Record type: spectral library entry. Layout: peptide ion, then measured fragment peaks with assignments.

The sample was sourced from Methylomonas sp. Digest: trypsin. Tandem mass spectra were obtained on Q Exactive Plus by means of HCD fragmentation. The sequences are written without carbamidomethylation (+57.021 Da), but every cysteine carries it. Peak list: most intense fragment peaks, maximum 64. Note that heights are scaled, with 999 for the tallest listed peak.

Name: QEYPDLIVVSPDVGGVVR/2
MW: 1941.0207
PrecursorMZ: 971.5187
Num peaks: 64
101.071 61 a1
109.397 28
120.081 39
120.405 39
136.076 445 Imm-Y
175.119 166 y1
185.092 38 internal-SP
195.076 41
200.139 35
212.103 75
213.087 595 internal-PD
228.134 57
230.114 229 a2
233.129 40
240.098 253 b2-H2O
241.081 113 b2-NH3
258.108 554 b2
274.187 28 y2
298.176 73
326.171 496 internal-PDL
343.161 35
358.139 36
371.193 28
375.165 29
376.150 183 internal-YPD
393.250 46
403.161 234 b3-H2O
404.144 136 b3-NH3
411.261 123
421.172 383 b3
425.240 31
439.255 220 internal-PDLI
461.240 62
487.298 86 y5
489.235 98 internal-YPDL
510.327 46
538.324 126 internal-PDLIV
574.325 54
583.272 31
586.367 650 y6
602.318 48
612.294 28
615.240 129 b5-H2O
616.225 266 b5-NH3
637.394 36 internal-PDLIVV
696.353 35
701.411 56
718.339 34 a6
728.322 68 b6-H2O
729.309 107 b6-NH3
746.332 57 b6
798.447 389 y8
841.404 46 b7-H2O
859.420 35 b7
868.459 30 y9-NH3
885.479 740 y9
962.512 76 p-H2O(2+)
984.548 691 y10
1083.616 999 y11
1196.700 457 y12
1309.784 192 y13
1424.812 84 y14
1521.864 630 y15
1684.928 64 y16
Confidence: high, 99%

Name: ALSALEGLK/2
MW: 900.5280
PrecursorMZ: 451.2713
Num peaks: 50
129.102 96 y1-H2O
130.087 59 y1-NH3
131.082 49 internal-SA-CO
143.118 14
147.113 150 y1
157.134 999 a2
159.076 58 internal-SA
169.060 11 internal-EG-H2O
173.129 19 internal-LS-CO
185.128 238 b2
187.071 20 internal-EG
201.124 15 internal-LS
226.154 12
227.139 38
242.187 11 y2-H2O
243.134 45 internal-LE
254.150 72 b3-H2O
260.197 58 y2
272.160 84 b3
282.145 19 internal-LEG-H2O
297.193 15
300.155 100 internal-LEG
317.218 251 y3
325.188 20 b4-H2O
327.132 20
329.182 15
340.222 19
345.141 20
371.192 23 internal-ALEG
383.192 19
385.246 22 internal-LSAL
399.187 11
401.203 20 internal-SALE
412.218 14
428.250 75 y4-H2O
430.230 28
440.215 59
446.261 138 y4
458.224 69
469.264 20
526.291 10
543.313 37
553.295 17
559.345 147 y5
571.310 25
630.381 92 y6
699.403 27 y7-H2O
717.413 529 y7
727.396 51
830.491 19 y8
Confidence: high, 99%

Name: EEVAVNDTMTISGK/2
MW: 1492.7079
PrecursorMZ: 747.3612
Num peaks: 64
101.072 41
102.055 146 a1
110.072 161
129.066 50
129.103 147 y1-H2O
130.087 65 y1-NH3
136.076 92
141.102 38
143.118 236 internal-VA-CO
145.097 46
147.113 99 y1
167.094 43
169.097 45
171.113 244 internal-VA
173.092 62
175.119 105
186.124 55 y2-H2O
195.076 83
201.124 89 internal-IS
204.134 184 y2
213.087 128
229.118 87 internal-EV
230.077 59 internal-ND
231.098 488 a2
233.095 39 internal-TM
241.082 360 b2-H2O
259.092 999 b2
261.156 38
282.145 39 internal-EVA-H2O
291.166 527 y3
300.155 57 internal-EVA
312.155 278
313.112 61 internal-NDT-H2O
322.187 84
331.125 90 internal-NDT
340.150 766 b3-H2O
358.161 322 b3
383.193 55
404.250 226 y4
411.187 289 b4-H2O
429.198 162 b4
430.194 49 internal-VNDT
431.155 56
444.155 53
449.169 38 internal-DTMT
501.230 58
505.299 295 y5
545.198 120
563.213 89
636.339 156 y6
658.285 77
674.330 53 y13-NH3(2+)
715.316 42
737.387 208 y7
852.414 182 y8
948.448 55 y9-H2O
949.431 84 y9-NH3
955.529 40
956.524 79
966.457 543 y9
1048.503 40 y10-NH3
1065.524 260 y10
1136.564 223 y11
1235.634 64 y12
Confidence: high, 99%